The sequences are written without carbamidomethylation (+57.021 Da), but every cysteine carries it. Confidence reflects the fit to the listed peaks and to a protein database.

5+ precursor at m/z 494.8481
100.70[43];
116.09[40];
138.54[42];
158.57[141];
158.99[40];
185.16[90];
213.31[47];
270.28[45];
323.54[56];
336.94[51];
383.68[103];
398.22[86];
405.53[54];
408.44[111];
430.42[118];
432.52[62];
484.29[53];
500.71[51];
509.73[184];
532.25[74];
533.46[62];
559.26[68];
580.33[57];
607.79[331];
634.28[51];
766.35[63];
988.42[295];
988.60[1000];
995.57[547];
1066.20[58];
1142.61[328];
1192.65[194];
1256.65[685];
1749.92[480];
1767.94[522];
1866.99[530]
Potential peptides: {"GVRPTVRGTAM[Oxidation]NPVDHPHGGGEGR": 0.90}
Modified residues: oxidation on M11
Chemical formula: C101H164N38O33S
Calculated monoisotopic mass: 2469.2044 Da
Precursor error: -0.1 ppm
Share of listed intensity explained: 40%
Bond coverage: 7 of 23
Ions assigned:
ion	m/z
y6	532.25
y8	766.35
y8(2+)	383.68
y10(2+)	509.73
y11(2+)	559.26
y12(2+)	607.79
y12(3+)	405.53
b10	995.57
b11	1142.61
b12	1256.65
y10-H2O(2+)	500.71
b12-CH4SO	1192.65

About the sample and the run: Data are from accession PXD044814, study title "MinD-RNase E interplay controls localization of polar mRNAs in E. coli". The sample was obtained from Escherichia coli. The sample: strain: chi1488 (minicell-producing); material: minicells (cell poles); extract: anti-GFP pull-down of MS2-GFP-bound RNA, on-bead tryptic digest. Cleaved with trypsin. Data were collected on Q Exactive Plus. Fragments with a clear isotope pattern were recalculated as singly charged ions.